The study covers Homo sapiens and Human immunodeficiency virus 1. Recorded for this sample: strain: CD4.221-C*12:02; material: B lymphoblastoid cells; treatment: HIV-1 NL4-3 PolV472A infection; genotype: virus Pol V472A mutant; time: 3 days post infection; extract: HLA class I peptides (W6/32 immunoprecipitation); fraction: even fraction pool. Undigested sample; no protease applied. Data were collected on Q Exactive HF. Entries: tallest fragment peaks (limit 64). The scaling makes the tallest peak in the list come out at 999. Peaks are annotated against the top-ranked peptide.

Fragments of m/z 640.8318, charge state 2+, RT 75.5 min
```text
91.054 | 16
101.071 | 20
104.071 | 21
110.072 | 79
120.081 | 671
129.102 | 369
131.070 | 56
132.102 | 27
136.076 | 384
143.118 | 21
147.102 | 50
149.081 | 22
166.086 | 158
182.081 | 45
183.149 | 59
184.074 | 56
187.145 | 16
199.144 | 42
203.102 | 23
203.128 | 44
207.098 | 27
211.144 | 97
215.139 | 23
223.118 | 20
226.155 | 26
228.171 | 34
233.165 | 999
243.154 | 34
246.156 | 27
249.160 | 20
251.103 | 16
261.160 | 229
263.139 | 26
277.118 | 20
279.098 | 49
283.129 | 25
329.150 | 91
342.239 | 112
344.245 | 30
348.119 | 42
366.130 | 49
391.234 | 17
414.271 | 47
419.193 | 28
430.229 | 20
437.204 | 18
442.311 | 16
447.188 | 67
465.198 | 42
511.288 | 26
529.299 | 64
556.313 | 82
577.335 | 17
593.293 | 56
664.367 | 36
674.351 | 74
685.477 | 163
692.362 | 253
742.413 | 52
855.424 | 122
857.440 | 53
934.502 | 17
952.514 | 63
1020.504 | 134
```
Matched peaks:
  120.081 Imm-F
  136.076 Imm-Y
  166.086 y1
  228.171 int VK
  233.165 a2
  251.103 int YD-CO
  261.160 b2
  263.139 int VY
  279.098 int YD
  329.150 y2
  348.119 int YDS-H2O
  366.130 int YDS
  391.234 int KVY
  414.271 int SVKV
  430.229 int DSVK
  465.198 int YDSV
  556.313 y4
  742.413 y6
  857.440 y7
  934.502 b8-H2O
  952.514 b8
  1020.504 y8
Leading candidate: FIYDSVKVYF, 99%
Mods: none; Elemental formula: C65H89N11O16; Calculated mass: 1279.6489 Da; Share of listed intensity explained: 58%; Backbone bonds with an ion: 6 of 9; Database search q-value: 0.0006; Protein match: Solute carrier family 25 member 3 (SLC25A3, Q00325)